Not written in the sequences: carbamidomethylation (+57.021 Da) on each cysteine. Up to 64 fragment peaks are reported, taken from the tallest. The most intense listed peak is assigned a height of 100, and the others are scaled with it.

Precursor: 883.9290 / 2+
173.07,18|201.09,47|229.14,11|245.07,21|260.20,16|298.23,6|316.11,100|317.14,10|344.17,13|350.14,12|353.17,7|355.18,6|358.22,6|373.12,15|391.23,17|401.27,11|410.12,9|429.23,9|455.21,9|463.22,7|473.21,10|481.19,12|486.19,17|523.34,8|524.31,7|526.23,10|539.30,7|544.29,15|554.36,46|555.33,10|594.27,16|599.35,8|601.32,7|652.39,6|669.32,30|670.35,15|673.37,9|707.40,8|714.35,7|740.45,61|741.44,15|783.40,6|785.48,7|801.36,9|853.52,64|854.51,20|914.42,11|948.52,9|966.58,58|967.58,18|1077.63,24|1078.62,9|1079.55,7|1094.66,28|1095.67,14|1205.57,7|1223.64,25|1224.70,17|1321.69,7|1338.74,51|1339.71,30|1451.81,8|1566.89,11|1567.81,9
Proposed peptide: AEDLDEQLLADYMIK
Chance of being right: 0.99
Also possible: n/a
Modified residues: none
Elemental formula: C77H123N17O28S
Theoretical neutral mass: 1765.8444 Da
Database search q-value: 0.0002
Measured neutral mass: 1765.843 Da
Assignments:
173.07,18 a_2|201.09,47 b_2|229.14,11 ?|245.07,21 ?|260.20,16 y_2|298.23,6 b_3-H2O|316.11,100 b_3|317.14,10 ?|344.17,13 ?|350.14,12 ?|353.17,7 ?|355.18,6 ?|358.22,6 ?|373.12,15 ?|391.23,17 y_3|401.27,11 a_4|410.12,9 ?|429.23,9 b_4|455.21,9 ?|463.22,7 ?|473.21,10 ?|481.19,12 ?|486.19,17 ?|523.34,8 ?|524.31,7 ?|526.23,10 b_5-H2O|539.30,7 ?|544.29,15 b_5|554.36,46 y_4|555.33,10 y_4 13C|594.27,16 ?|599.35,8 ?|601.32,7 ?|652.39,6 y_5-NH3|669.32,30 y_5|670.35,15 y_5 13C|673.37,9 b_6|707.40,8 ?|714.35,7 ?|740.45,61 y_6|741.44,15 y_6 13C|783.40,6 b_7-H2O|785.48,7 ?|801.36,9 b_7|853.52,64 y_7|854.51,20 y_7 13C|914.42,11 b_8|948.52,9 y_8-H2O|966.58,58 y_8|967.58,18 y_8 13C|1077.63,24 y_9-NH3|1078.62,9 y_9-NH3 13C|1079.55,7 ?|1094.66,28 y_9|1095.67,14 y_9 13C|1205.57,7 y_10-H2O|1223.64,25 y_10|1224.70,17 y_10 13C|1321.69,7 y_11-NH3|1338.74,51 y_11|1339.71,30 y_11 13C|1451.81,8 y_12|1566.89,11 y_13|1567.81,9 y_13 13C

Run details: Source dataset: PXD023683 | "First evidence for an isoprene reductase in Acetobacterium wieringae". Peptides were produced with trypsin as the protease. Mass spectrometer Orbitrap Fusion Lumos, fragmentation HCD. Fragment masses are of low resolution, good to about 0.5 m/z.